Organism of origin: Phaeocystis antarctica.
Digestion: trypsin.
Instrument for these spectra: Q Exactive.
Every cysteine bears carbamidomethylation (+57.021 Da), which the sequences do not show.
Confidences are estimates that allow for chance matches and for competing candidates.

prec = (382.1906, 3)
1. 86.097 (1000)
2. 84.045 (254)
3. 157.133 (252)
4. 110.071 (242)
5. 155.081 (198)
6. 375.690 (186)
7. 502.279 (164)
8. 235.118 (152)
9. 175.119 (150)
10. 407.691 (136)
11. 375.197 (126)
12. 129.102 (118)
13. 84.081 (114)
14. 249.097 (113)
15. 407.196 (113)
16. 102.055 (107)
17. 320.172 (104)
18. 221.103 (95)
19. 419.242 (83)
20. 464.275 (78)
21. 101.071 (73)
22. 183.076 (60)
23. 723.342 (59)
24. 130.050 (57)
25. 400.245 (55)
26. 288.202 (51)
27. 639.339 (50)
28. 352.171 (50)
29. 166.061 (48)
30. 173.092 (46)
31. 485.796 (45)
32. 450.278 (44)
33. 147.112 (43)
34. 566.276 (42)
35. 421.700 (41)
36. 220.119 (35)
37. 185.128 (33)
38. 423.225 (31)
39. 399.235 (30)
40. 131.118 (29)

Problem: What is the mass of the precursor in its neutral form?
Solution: Subtract 1.00728 from the m/z and multiply the result by 3: 1143.550 Da.

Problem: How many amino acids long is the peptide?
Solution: It has 9 residues.

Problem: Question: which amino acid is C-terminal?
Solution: Arginine (R).

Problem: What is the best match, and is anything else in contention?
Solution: EAIQHM[Oxidation]MIR, fairly high

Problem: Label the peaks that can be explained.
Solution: {"y1 +R": 175.119, "y2 +I": 288.202, "y3 +M": 419.242, "y4 +M[Oxidation]": 566.276, "y5^2+ +H": 352.171, "y4-CH4SO": 502.279, "y5-CH4SO": 639.339, "y5-CH4SO^2+": 320.172, "y6-NH3^2+": 407.691, "b2-H2O": 183.076, "a1": 102.055, "a2": 173.092, "int AI-CO": 157.133, "int AI": 185.128, "immonium E-H2O": 84.045, "immonium L/I": 86.097, "immonium Q": 101.071, "immonium H": 110.071}

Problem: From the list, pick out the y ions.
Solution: y1, y2, y3, y4 and y5.

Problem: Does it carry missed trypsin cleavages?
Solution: It has none.